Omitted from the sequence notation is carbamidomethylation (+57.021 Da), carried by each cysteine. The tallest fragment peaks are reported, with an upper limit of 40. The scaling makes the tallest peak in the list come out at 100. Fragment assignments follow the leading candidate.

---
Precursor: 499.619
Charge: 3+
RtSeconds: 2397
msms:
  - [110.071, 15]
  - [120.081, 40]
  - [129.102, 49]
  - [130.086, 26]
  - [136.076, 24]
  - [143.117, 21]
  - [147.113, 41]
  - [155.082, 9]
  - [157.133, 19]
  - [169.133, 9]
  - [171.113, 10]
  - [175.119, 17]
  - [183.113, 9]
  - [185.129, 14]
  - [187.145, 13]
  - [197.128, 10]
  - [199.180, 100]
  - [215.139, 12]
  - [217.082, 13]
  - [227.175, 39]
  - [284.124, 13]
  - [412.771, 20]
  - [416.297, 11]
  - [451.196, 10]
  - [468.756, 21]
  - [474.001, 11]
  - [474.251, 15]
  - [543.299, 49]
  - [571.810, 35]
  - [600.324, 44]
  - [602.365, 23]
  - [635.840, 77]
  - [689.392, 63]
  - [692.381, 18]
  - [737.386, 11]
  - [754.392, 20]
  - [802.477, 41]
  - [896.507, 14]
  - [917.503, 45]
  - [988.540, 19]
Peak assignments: {"a2": 199.180, "y13²⁺": 635.840, "y6": 689.392, "y10²⁺": 543.299, "y1-H2O": 129.102, "y8": 917.503, "y12²⁺": 600.324, "y1": 147.113, "y7": 802.477, "b2": 227.175, "y11²⁺": 571.810, "y1-NH3": 130.086, "y5": 602.365, "LA-CO internal": 157.133, "y9": 988.540, "y14²⁺": 692.381, "LA internal": 185.129, "PAD internal": 284.124, "y3": 416.297, "GP internal": 155.082}
Call: ILAGGPADLSGELRK
Assignment confidence: 99%
Next best: none in contention
PTMs: none | Elemental formula: C65H113N19O21 | Bonds covered: 12 of 14 | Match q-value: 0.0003 | Neutral mass: 1495.835 Da | Residues the ladder does not order: G11-E12, L13-R14

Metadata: The study covers Homo sapiens and Mus musculus. The digest was prepared with trypsin. Frag. method: HCD.